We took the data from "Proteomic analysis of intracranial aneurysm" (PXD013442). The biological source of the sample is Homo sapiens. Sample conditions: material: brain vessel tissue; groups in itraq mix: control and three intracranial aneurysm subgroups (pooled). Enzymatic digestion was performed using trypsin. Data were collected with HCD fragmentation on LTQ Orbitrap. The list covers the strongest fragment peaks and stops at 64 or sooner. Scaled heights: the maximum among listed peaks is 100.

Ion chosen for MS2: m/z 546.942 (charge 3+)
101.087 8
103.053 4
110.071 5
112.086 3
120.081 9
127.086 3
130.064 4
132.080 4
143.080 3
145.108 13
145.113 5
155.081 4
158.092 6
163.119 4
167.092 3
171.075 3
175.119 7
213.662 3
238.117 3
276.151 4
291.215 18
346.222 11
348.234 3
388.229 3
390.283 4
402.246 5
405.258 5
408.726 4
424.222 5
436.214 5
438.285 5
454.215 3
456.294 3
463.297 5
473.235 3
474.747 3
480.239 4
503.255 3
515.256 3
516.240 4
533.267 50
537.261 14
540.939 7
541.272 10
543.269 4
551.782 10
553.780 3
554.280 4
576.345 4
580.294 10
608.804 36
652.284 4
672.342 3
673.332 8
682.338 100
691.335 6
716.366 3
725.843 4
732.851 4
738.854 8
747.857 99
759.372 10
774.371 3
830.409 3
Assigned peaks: y1 175.119; y4 436.214; y5 533.267; y8^2+ 424.222; y9^2+ 474.747; y10^2+ 503.255; y11^2+ 551.782; y12^2+ 580.294; y13^2+ 608.804; y14^2+ 682.338; b1 276.151; b3 480.239; b4 537.261; b6 691.335; b10^2+ 553.780; b14^2+ 732.851; y1-NH3 158.092; y5-H2O 515.256; y5-NH3 516.240; y6-NH3 672.342; y7-NH3 759.372; y8-NH3 830.409; y11-NH3^2+ 543.269; b7-H2O 774.371; p-H2O^3+ 540.939; p-NH3^3+ 541.272; internal GP-CO 127.086; internal GP 155.081; imm R-NH3 112.086; imm F 120.081; whole tag 145.108; b10^2+ 13C 554.280
Likeliest peptide: [+144.1021]-MFGGPGTASRPSSSR (0.99)
Elemental formula: C65[13C]3H111N22[15N]O22S | Organism: Homo sapiens